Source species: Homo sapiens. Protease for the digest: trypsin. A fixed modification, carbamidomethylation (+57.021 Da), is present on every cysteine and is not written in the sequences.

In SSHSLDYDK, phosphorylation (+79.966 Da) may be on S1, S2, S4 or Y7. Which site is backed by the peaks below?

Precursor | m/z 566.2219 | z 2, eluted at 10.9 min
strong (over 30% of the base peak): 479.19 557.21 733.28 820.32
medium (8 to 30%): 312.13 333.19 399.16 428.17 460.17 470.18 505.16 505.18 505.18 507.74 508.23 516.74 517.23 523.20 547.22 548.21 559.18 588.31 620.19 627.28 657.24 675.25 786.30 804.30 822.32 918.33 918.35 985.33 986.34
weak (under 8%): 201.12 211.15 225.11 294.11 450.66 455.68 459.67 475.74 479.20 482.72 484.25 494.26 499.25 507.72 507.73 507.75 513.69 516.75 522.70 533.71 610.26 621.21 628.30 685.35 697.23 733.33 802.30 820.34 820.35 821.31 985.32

Ion(s) y3 at 505.18, y4 at 620.19 and y5 at 733.28: match for Y7, no match for S4. The evidence from y7^2 at 479.19, y5 at 733.28 and y6 at 820.32 fits Y7 and not S2. The site that agrees with y7^2 at 479.19, y5 at 733.28 and y6 at 820.32 is Y7 and not S1. Y7 is the site: SSHSLDY[+79.9663]DK.

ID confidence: 0.99
Identified fragments: 294.11 = b3-H2O, 312.13 = b3, 399.16 = b4, 470.18 = y7-H2O^2, 479.19 = y7^2, 505.18 = y3, 513.69 = y8-H2O^2, 517.23 = precursor-H3PO4^2, 522.70 = y8^2, 557.21 = precursor-H2O^2, 559.18 = SLDY[+79.9663] internal, 620.19 = y4, 627.28 = b6, 733.28 = y5, 802.30 = y6-H2O, 820.32 = y6, 985.33 = b8